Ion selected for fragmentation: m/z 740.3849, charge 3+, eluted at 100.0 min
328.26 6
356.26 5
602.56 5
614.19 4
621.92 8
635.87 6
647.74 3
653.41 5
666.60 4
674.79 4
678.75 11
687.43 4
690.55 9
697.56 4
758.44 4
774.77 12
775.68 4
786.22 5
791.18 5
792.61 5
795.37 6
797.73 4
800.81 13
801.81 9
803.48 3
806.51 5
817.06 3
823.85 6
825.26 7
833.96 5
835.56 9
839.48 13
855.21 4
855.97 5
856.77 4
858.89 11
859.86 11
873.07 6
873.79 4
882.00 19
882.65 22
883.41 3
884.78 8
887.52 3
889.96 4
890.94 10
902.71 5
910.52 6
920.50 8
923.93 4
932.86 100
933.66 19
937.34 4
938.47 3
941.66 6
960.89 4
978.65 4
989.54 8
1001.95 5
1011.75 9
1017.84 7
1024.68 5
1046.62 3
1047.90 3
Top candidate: AGGGITYEDIGGLTNEIQRVR
How sure: fairly high, 90%
PTMs: none
Calculated monoisotopic mass: 2218.1342 Da
Protein: CDC48 family AAA ATPase (FQA18_03900, A0A558GDU7)
Taxon: Haloferax volcanii
Residues whose order the peaks leave open: A1-I5, E8-I10, G11-E16, I17-R21
Fragment matches: y16^2+ (932.86) | y15^2+ (882.00) | y14^2+ (800.81) | b16^2+ (774.77) | y12^2+ or y18^3+ (678.75) | y11^2+ (621.92) | b5 (356.26)

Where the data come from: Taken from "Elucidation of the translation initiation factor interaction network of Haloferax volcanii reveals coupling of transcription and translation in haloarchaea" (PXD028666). The biological material was derived from Haloferax volcanii. Sample details: material: cytoplasmic extract, nickel affinity eluate; extract: His6-tag co-affinity isolation, tryptic digest. Digestion was done with trypsin. Mass spectrometer: LTQ Orbitrap Velos. Fragmentation method: CID. Expect fragment mass errors of up to 0.5 m/z.